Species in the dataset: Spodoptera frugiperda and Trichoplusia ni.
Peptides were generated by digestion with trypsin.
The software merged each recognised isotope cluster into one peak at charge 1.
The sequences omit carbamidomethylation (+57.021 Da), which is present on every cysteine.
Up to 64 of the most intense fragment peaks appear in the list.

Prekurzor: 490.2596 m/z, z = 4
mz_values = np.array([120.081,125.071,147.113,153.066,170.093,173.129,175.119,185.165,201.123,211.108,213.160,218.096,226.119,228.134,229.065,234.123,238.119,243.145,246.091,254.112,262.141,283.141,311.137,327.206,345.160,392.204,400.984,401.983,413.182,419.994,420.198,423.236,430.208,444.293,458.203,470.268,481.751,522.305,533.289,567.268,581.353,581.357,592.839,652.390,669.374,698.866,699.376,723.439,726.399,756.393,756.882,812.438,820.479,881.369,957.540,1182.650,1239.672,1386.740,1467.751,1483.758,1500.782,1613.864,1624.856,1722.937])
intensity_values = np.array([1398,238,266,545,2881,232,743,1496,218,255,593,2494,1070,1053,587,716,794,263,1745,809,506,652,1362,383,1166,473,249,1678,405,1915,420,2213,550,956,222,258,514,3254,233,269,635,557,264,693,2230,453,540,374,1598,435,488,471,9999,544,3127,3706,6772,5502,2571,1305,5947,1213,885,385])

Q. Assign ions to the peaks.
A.
* 120.081 = imm(F)
* 175.119 = y1
* 185.165 = internal VL-CO
* 213.160 = internal VL
* 218.096 = a2
* 226.119 = internal PQ
* 228.134 = internal LN
* 229.065 = b2-NH3
* 246.091 = b2
* 283.141 = internal GPQ
* 327.206 = internal VLN
* 345.160 = b3
* 420.198 = internal GPQH
* 430.208 = internal FGPQ
* 444.293 = y4
* 581.353 = y5
* 652.390 = y6
* 820.479 = y8
* 957.540 = y9
* 1182.650 = y11
* 1239.672 = y12
* 1386.740 = y13
* 1483.758 = y14-NH3
* 1500.782 = y14
* 1613.864 = y15

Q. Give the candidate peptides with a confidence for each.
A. NMVLNFGPQHPAAHGVLR
Reliability: 0.90
Competing matches: NMVINFGPQHPAAHGVLR (confidence 0.05)
Leucine and isoleucine cannot be told apart here.

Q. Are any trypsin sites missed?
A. No.

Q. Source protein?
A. Complex I-49kD (LOC118280265, A0A9R0ESA1, Spodoptera frugiperda), residues 84 to 101 (not unique: other genes encoding it, 6).